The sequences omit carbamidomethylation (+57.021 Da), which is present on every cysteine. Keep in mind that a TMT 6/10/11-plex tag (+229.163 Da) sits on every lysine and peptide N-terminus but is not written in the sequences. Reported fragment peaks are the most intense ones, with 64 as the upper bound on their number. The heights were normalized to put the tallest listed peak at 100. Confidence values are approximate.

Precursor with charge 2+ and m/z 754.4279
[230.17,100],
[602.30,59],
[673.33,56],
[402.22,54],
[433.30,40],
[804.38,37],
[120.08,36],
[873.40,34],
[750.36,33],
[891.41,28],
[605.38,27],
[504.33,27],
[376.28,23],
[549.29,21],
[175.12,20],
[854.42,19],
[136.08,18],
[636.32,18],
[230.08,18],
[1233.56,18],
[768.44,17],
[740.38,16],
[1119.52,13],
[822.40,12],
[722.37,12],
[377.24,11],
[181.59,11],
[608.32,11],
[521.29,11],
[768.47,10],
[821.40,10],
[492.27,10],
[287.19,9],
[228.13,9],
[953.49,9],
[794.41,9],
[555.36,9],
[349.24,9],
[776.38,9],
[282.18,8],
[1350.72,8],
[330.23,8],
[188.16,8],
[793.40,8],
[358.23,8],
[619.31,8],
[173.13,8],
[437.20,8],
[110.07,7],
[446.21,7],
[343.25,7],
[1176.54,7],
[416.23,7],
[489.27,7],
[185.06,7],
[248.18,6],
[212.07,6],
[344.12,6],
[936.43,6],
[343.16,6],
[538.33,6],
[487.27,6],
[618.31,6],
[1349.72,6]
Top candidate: FFTDNVPALVR, fairly high
Theoretical neutral mass: 1506.8398 Da
Precursor mass error: +1.0 ppm
Cleavages seen: 5 of 10
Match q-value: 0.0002
Residues whose order the peaks leave open: F2-D4, P7-V10
Peak identities: 230.17 tag ion | 120.08 imm(F) | 175.12 y1 | 854.42 b5 | 740.38 b4 | 722.37 b4-H2O | 377.24 b1 | 768.47 y7 | 953.49 b6 | 555.36 y5 | 349.24 a1 | 538.33 y5-NH3
Likely co-fragmented peptide: GEADAMSLDGGFIYTAGK, 3+, precursor 754.39. Ions: 376.28 y1 | 416.23 b2 | 433.30 y2 | 487.27 b3 | 504.33 y3 | 602.30 b4 | 605.38 y4 | 673.33 b5 | 768.44 y5 | 804.38 b6 | 891.41 b7 | 1119.52 b9 | 1176.54 b10 | 1233.56 b11

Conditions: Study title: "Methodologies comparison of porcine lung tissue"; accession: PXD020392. The sample derives from Sus scrofa domesticus. Proteins were cut into peptides with trypsin. Tandem mass spectra were obtained on Orbitrap Fusion Lumos by means of HCD fragmentation.